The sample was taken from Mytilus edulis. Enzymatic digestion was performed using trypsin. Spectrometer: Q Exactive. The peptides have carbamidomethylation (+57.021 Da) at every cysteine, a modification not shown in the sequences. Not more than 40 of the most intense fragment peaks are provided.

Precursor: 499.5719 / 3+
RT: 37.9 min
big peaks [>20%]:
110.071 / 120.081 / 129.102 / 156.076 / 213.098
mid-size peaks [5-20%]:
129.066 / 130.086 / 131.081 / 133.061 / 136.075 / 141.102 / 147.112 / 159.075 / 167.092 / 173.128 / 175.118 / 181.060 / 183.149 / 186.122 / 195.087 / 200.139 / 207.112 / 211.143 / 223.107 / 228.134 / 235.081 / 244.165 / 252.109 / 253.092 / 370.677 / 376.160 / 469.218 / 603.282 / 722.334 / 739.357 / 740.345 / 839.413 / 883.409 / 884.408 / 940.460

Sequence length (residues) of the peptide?
13 residues in total.

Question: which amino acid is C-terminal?
Histidine, i.e. H.

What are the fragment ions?
y1 156.076; y2 213.098; y3 376.160; y5 603.282; y6 740.345; y6 2+ 370.677; y7 839.413; y8 940.460; b2 159.075; y2-H2O 195.087; a2 131.081; int. NL-CO 200.139; int. NL 228.134; int. NH 252.109; H immonium 110.071; F immonium 120.081; Y immonium 136.075

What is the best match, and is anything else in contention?
  ASFNHTVHNLYGH (confidence 99%)

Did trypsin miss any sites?
None were missed.

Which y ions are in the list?
y1, y2, y3, y5, y6, y7 and y8.